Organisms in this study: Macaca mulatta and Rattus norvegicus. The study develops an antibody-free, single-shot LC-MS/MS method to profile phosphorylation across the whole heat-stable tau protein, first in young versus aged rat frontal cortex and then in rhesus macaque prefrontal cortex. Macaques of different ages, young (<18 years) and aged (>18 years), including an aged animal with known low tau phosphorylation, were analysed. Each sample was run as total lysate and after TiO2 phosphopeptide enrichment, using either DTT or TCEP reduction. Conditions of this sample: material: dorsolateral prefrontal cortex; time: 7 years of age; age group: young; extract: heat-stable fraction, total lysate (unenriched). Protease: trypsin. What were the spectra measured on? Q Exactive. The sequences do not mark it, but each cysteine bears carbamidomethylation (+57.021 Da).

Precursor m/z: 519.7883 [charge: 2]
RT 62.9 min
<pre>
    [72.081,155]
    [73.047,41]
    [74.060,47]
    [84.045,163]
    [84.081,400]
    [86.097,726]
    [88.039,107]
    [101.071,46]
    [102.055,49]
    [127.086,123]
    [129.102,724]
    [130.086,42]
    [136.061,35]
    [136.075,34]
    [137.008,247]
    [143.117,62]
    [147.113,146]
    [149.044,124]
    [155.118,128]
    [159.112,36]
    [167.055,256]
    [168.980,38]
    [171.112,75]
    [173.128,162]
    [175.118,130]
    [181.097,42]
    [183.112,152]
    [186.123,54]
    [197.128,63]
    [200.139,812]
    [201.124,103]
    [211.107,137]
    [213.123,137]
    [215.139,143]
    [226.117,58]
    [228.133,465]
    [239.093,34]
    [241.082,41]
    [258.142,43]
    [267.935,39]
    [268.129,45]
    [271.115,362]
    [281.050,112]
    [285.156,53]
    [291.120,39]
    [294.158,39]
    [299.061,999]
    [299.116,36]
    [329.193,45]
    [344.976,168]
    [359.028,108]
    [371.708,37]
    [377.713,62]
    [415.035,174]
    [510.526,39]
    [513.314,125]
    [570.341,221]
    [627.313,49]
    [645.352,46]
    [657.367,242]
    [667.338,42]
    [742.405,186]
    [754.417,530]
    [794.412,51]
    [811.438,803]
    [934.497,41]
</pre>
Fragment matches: y1 (175.118) | y4 (513.314) | y5 (570.341) | y6 (657.367) | y7 (754.417) | y7(2+) (377.713) | y8 (811.438) | b2 (228.133) | b3 (285.156) | y8-NH3 (794.412) | b2-NH3 (211.107) | b3-NH3 (268.129) | a2 (200.139) | internal LG-CO (143.117) | internal LG (171.112) | internal PQ (226.117) | imm Q-NH3 (84.045) | imm L/I (86.097) | imm Q (101.071)
Possible sequences:
#1 NLGPSGPQLR: almost certain
Mods: none | Chemical formula: C44H75N15O14 | Mass error: +0.2 ppm | Explained intensity: 43% | Precursor neutral mass: 1037.562 Da | Order not fixed by the main ion series: N1-L2, P7-L9